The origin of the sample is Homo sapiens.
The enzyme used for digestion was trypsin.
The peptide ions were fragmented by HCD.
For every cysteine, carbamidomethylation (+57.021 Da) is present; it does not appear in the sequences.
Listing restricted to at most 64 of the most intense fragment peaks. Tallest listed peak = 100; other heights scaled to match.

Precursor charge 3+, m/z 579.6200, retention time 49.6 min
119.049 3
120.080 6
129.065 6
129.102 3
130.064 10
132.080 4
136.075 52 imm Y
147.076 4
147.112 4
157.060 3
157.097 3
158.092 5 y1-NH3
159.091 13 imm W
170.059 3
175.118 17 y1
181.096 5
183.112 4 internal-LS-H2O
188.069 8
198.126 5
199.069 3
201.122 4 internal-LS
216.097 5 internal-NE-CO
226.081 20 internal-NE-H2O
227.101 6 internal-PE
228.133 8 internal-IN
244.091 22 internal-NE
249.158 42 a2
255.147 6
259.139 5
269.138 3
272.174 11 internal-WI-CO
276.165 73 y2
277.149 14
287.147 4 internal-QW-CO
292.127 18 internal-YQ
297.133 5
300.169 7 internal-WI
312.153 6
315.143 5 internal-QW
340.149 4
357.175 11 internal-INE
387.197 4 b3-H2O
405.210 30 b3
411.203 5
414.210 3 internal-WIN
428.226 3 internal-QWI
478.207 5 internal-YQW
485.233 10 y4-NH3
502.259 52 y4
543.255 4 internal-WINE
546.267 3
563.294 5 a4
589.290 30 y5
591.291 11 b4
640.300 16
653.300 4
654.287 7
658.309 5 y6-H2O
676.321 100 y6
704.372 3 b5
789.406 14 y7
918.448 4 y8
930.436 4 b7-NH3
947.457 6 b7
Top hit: IYQWINELSSPETR with an M+1 precursor
Estimated confidence: 0.65
Other possibilities: IYQWIN(+0.98)ELSSPETR (prob. 0.25)
A deamidated peptide is hard to tell from a heavier isotope of the unmodified one.
Protein match: CCR4-NOT transcription complex subunit 9 (CNOT9, Q92600)
Location: 22-35
Measured neutral mass: 1735.838 Da (M+1 peak)